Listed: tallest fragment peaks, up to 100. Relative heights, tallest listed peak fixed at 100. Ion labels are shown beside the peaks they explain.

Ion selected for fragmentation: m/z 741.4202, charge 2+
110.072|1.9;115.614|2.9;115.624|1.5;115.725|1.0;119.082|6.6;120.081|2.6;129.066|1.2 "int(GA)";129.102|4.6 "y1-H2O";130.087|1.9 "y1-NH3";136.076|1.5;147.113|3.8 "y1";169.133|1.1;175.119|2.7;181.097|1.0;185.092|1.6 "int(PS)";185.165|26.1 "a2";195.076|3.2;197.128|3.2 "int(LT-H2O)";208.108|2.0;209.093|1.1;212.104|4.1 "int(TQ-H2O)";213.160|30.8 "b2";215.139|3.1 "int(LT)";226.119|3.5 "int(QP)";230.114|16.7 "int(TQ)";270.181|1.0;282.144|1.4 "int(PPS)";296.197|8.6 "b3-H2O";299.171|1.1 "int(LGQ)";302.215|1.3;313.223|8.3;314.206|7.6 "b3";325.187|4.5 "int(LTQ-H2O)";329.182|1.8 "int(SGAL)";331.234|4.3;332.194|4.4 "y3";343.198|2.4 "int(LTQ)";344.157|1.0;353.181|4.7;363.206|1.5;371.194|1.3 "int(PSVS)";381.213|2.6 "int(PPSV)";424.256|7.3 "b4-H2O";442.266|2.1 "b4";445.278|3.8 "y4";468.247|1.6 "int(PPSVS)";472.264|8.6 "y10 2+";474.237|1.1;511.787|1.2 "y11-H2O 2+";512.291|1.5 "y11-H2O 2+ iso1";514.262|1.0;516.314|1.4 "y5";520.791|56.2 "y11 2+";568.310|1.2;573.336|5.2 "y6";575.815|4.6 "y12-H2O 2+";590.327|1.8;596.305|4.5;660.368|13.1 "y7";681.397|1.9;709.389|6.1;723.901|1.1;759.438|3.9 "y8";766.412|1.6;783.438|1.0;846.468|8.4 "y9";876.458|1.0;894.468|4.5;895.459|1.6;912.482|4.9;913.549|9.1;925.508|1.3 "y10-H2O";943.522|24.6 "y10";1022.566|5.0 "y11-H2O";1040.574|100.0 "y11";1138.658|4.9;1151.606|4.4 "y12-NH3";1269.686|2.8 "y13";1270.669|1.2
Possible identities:
1. VLTQPPSVSGALGQK (prob. 99%)
Modifications: none
Molecular formula: C65H112N18O21
Share of listed intensity explained: 80%
Backbone bonds with an ion: 12 of 14
Specificity: one end was not made by the enzyme

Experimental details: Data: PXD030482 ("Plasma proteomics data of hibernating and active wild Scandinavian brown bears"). The biological material was derived from Ursus arctos arctos. Sample conditions: material: blood plasma (EDTA); extract: 50K MWCO filter permeate. Protease for the digest: trypsin. Measured on Q Exactive HF (HCD).